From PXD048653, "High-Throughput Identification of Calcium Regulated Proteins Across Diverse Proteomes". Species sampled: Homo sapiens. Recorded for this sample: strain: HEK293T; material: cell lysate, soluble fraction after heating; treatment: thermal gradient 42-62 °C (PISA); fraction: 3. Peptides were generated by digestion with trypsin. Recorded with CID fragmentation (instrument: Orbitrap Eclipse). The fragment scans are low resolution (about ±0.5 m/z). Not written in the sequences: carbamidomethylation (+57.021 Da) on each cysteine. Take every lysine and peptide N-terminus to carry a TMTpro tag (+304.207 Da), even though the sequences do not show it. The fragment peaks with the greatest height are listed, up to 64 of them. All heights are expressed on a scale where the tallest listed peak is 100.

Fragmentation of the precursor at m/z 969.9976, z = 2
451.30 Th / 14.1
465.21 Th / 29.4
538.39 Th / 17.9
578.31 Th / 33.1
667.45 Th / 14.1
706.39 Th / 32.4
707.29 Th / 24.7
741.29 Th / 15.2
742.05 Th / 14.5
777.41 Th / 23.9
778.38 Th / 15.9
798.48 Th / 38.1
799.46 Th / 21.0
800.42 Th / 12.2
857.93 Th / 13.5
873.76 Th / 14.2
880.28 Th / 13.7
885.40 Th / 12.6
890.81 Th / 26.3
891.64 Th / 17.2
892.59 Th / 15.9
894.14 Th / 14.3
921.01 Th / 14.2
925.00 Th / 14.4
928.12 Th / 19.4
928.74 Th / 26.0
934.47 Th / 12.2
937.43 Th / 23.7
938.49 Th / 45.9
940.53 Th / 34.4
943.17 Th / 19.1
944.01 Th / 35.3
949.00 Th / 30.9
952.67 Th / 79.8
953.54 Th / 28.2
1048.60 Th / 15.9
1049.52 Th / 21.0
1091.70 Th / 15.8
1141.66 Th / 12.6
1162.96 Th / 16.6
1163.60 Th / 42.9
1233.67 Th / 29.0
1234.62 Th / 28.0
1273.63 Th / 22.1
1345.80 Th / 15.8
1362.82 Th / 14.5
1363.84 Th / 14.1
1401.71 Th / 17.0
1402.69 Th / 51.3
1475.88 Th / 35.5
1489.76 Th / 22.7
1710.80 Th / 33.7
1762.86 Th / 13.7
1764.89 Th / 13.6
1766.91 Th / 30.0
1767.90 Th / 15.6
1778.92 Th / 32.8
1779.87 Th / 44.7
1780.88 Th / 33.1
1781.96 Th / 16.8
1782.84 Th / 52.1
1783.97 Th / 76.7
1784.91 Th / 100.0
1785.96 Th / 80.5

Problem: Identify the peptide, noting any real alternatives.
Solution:
  CLQANSYMESK, probability 0.99

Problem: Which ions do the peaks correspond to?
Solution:
451.30,y1
538.39,y2
667.45,y3
798.48,y4
1048.60,y6
1233.67,y8
465.21,b1
578.31,b2
706.39,b3
777.41,b4
1141.66,b7
1401.71,b9
799.46,y4 isotope
1234.62,y8 isotope

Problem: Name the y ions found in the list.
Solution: y1, y2, y3, y4, y6 and y8.

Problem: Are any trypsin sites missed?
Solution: There are none.